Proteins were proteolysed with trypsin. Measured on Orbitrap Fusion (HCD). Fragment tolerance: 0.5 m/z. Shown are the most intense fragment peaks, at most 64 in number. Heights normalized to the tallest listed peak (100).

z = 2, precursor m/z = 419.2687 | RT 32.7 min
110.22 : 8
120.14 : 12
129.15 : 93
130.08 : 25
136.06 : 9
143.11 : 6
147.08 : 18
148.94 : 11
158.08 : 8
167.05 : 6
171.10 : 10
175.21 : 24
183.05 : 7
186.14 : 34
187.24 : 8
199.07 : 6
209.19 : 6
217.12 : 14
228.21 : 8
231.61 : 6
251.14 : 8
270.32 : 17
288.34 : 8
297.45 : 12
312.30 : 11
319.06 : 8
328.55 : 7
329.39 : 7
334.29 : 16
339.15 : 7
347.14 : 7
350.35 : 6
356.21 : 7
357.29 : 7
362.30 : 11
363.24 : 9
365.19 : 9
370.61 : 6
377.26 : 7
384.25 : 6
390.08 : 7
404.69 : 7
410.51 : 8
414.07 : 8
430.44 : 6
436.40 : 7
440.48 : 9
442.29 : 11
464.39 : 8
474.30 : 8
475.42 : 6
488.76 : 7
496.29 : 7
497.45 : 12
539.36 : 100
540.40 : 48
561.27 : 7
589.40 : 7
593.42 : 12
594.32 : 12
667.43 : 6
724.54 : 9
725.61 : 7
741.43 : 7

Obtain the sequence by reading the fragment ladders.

The uncharged mass of the precursor at m/z 419.2687 (2+) is 836.523 Da.

The y ladder begins at 19.018 (water plus a proton) and is read from the C-terminus:
y1 175.21: +156.19 = R
y? 442.29: +267.08 = an unread stretch
y? 539.36: +97.07 = P
y? 667.43: +128.07 = K/Q
y? 724.54: +57.11 = G
Last y -> MH+ (whole peptide): 112.99 = L/I

That gives LG(K/Q)P<267.08>R; these steps do not settle the rest. Each L may be isoleucine.

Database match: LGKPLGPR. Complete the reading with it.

267.08 Da is LGP, whose residues add up to 267.158.
Whole peptide: calculated 836.523 Da, measured 836.523.

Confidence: 0.99
Assignments: 175.21 y1; 442.29 y4; 539.36 y5; 270.32 y5++; 667.43 y6; 334.29 y6++; 724.54 y7; 171.10 b2; 158.08 y1-NH3; 143.11 a2; 540.40 y5 isotope